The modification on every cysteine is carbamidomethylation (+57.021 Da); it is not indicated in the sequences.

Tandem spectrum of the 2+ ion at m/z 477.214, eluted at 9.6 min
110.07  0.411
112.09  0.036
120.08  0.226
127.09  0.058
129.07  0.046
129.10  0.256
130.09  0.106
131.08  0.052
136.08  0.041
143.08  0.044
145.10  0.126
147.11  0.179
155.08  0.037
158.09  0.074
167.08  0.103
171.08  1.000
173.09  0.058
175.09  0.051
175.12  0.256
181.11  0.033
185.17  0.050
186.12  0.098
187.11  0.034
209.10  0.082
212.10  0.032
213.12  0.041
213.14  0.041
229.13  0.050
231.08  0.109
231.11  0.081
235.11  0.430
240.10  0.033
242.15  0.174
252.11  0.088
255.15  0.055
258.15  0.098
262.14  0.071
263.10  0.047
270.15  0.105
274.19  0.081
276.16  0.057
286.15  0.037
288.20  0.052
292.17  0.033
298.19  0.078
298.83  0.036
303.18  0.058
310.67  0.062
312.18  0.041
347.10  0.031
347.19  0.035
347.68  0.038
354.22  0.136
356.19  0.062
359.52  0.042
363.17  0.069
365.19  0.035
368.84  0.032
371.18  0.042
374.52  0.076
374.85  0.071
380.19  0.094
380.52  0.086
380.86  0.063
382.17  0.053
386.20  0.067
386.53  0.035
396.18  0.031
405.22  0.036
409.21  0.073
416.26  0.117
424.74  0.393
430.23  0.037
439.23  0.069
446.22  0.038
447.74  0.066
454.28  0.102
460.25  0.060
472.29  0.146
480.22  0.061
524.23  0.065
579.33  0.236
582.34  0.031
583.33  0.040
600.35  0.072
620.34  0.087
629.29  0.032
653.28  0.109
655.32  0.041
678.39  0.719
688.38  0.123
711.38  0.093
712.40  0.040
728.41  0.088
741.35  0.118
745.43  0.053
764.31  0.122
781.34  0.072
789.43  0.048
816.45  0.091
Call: ATQEDFDK
Assignment confidence: fairly confident
Monoisotopic mass: 952.4138 Da
Intensity explained: 16%
Bonds covered: 6 of 7
Protein's organism: Danio rerio
Observed mass: 952.413 Da
Marked peaks:
120.08: immonium F
129.10: y1-H2O
130.09: y1-NH3
145.10: a2
147.11: y1
155.08: b2-H2O
173.09: b2
262.14: y2
382.17: y6-H2O++
409.21: y3
524.23: y4
653.28: y5
764.31: y6-NH3
781.34: y6

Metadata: Sample source (organism): Danio rerio. Sample conditions: material: gastrointestinal tract. The sample was digested using trypsin. The instrument was Q Exactive HF, and the fragmentation method was HCD.